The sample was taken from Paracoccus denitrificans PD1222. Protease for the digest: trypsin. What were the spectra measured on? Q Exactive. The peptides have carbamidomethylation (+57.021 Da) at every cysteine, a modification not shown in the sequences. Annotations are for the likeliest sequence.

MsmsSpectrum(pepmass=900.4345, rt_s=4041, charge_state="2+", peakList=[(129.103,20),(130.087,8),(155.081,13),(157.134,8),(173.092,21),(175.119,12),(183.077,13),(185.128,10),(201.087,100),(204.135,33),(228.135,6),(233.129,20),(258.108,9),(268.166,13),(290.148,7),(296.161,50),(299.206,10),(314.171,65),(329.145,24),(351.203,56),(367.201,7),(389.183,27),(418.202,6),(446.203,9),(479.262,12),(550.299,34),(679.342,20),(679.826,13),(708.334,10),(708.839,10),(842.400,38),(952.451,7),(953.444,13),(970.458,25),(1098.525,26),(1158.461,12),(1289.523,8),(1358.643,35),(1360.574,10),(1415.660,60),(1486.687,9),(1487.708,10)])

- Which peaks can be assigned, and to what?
    204.135 y(2) +GK
  351.203 y(3) +F
  479.262 y(4) +Q
  550.299 y(5) +A
  679.342 y(6) +E
  842.400 y(7) +Y
  970.458 y(8) +Q
  1098.525 y(9) +Q
  1358.643 y(11) +PY
  679.826 y(11)²⁺
  1415.660 y(12) +G
  708.334 y(12)²⁺
  1486.687 y(13) +A
  201.087 b(2) +EA
  314.171 b(3) +L
  129.103 y(1)-H2O
  130.087 y(1)-NH3
  952.451 y(8)-H2O
  953.444 y(8)-NH3
  183.077 b(2)-H2O
  296.161 b(3)-H2O
  367.201 b(4)-H2O
  173.092 a(2)
  155.081 int(GP)
  157.134 int(AL-CO)
  185.128 int(AL)
  329.145 int(EAQ)
  389.183 int(PYQ)
  446.203 int(GPYQ)
  708.839 y(12)²⁺ 13C

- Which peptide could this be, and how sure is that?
  EALAGPYQQYEAQFGK
Estimated probability: 99%

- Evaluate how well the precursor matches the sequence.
  Calculation gives m/z 900.4336, hence an error of +1.0 ppm.

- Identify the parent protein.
  TRAP dicarboxylate transporter, DctP subunit (Pden_4715, A1BB82), residues 297 to 312.